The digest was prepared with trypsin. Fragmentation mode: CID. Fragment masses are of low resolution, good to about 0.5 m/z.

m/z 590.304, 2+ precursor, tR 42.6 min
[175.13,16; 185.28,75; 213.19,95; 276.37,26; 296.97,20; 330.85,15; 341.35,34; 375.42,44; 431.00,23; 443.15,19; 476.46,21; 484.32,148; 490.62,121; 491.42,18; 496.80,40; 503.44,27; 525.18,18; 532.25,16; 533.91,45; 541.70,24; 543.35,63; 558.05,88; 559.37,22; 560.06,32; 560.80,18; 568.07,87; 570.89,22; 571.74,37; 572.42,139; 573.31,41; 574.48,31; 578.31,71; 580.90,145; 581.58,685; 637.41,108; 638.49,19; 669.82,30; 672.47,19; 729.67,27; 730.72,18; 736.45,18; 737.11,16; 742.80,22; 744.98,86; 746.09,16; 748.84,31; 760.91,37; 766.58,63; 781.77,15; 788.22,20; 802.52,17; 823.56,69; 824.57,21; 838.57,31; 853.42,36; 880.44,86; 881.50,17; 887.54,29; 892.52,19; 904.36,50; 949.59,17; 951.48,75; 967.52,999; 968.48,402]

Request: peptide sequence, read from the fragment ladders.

For precursor m/z 590.304 and charge 2+: neutral mass 1178.593 Da.

Beginning at water plus a proton (19.018), read the y ions from the C-terminus:
y2 276.37: +257.35 = maybe A + W, or E + K/Q, or R + T; order not shown
y3 375.42: +99.05 = V
y4 490.62: +115.20 = D
y5 637.41: +146.79 = F
y6 766.58: +129.17 = E
y7 823.56: +56.98 = G
y8 880.44: +56.88 = G
y9 967.52: +87.08 = S
Remaining mass between the last y ion and MH+: 212.08 = maybe D + P, or L/I + V; order not shown

The b-ion series, read from the N-terminus, with a start of 1.007 (one proton):
b2 213.19: +212.18 = maybe D + P, or L/I + V; order not shown
b? 543.35: +330.16 = a gap, not read here
b? 904.36: +361.01 = a gap, not read here
Spacing between the final b ion and MH+ minus water: 257.23 = maybe A + W, or E + K/Q, or R + T; order not shown

The steps fix [212.18]SGGEFDV[257.35], where a mass stands for residues that they leave open.

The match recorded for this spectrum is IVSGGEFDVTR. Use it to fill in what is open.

212.18 = IV (calculated 212.152)
257.35 = TR (calculated 257.149)
Whole peptide: calculated 1178.593 Da, measured 1178.593.

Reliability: 99%
Peak labels: 185.28 a2, 213.19 b2, 276.37 y2, 375.42 y3, 484.32 y9++, 490.62 y4, 491.42 y4 iso1, 533.91 y10++, 543.35 b6, 581.58 parent-H2O++, 637.41 y5, 638.49 y5 iso1, 766.58 y6, 823.56 y7, 824.57 y7 iso1, 880.44 y8, 881.50 y8 iso1, 904.36 b9, 967.52 y9, 968.48 y9 iso1